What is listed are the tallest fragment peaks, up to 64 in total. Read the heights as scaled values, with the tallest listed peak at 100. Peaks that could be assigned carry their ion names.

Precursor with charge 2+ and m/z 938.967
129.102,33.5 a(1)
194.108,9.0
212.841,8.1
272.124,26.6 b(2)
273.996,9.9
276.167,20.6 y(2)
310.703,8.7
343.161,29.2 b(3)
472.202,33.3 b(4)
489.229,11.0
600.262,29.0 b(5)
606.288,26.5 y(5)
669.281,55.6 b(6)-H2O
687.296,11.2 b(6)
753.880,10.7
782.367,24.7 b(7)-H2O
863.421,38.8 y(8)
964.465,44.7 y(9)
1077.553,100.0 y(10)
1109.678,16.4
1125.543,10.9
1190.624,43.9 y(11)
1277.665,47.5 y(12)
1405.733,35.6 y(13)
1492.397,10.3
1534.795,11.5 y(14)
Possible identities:
#1 (+57.02)-VDAEQSILTGTVSQDTR (prob. 0.55)
#2 VD(+57.02)AEQSILTGTVSQDTR (prob. 0.20)

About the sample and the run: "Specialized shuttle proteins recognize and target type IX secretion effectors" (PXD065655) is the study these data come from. Biological source: Flavobacterium johnsoniae. Sample conditions: strain: CJ1827 (streptomycin-resistant derivative of ATCC 17061); material: cell lysate; medium: Casitone Yeast Extract (CYE); extract: anti-GFP co-immunoprecipitation after DSSO cross-linking. The peptides result from digestion with trypsin. Analysis was carried out on Q Exactive Plus. These are deconvoluted peaks, so an ion of higher charge, the precursor included, can appear at its 1+ m/z.